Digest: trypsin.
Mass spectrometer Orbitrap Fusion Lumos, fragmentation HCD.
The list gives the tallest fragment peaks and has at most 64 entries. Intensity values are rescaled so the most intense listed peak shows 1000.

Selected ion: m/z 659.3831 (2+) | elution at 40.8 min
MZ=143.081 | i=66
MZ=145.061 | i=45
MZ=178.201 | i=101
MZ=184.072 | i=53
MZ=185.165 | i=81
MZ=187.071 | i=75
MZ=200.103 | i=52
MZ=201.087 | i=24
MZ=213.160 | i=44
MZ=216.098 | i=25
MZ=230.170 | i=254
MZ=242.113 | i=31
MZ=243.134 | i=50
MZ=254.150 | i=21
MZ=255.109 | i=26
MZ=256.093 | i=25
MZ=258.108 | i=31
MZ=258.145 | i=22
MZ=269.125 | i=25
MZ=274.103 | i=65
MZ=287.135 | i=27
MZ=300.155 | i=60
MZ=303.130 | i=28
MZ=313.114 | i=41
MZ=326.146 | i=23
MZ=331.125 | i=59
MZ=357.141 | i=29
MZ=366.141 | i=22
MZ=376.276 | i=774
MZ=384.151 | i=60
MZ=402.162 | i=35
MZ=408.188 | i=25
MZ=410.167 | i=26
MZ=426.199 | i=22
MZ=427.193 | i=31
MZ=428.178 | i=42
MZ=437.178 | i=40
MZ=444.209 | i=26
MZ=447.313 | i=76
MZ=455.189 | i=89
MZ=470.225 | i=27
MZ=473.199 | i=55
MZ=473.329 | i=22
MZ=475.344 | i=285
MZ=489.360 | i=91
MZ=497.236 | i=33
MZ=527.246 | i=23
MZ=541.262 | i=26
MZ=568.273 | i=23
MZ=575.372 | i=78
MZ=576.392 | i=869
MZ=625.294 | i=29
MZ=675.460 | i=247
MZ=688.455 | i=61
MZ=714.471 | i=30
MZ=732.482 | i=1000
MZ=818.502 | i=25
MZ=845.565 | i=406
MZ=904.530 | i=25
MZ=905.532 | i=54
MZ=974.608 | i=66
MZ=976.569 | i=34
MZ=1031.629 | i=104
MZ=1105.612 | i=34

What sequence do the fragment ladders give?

Neutral precursor mass: 1316.752 Da, from m/z 659.3831 at charge 2+.

y series, read from the C-terminus, starting from water plus a proton (19.018):
y1 376.276: +357.258 = K(+229.16)
y2 475.344: +99.068 = V
y3 576.392: +101.048 = T
y4 675.460: +99.068 = V
y5 732.482: +57.022 = G
y6 845.565: +113.083 = L/I
y7 974.608: +129.043 = E
y8 1031.629: +57.021 = G
Delta mass, final y ion to intact peptide (MH+): 286.13 = a stretch of undetermined residues

The b ions, taken from the N-terminus, build up from a proton (1.007):
b2 143.081: +142.074 = a gap consistent with A + A
b3 200.103: +57.022 = G
b4 287.135: +87.032 = S
b 473.199: +186.064 = a gap that fits W, or A + D, or E + G (order open)

Partial sequence: [gap 142.074]GSGELGVTVK(tmt). L = Leu or Ile.

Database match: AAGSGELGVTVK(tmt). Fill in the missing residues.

142.074 Da is AA, whose residues add up to 142.074.
Whole peptide: calculated 1316.750 Da, measured 1316.752.

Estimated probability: 0.99
Annotation:
732.482 → y5
576.392 → y3
376.276 → y1
845.565 → y6
475.344 → y2
230.170 → cleaved tag
675.460 → y4
1031.629 → y8
455.189 → b6-H2O
187.071 → GE internal
143.081 → b2
974.608 → y7
274.103 → SGE internal
300.155 → GEL internal
331.125 → GSGE internal
473.199 → b6
200.103 → b3
243.134 → EL internal
145.061 → GS internal
714.471 → y5-H2O
625.294 → b8-H2O
287.135 → b4
216.098 → AGS internal
256.093 → SGE-H2O internal
269.125 → b4-H2O
568.273 → b7-H2O
326.146 → b5-H2O
258.145 → GVT internal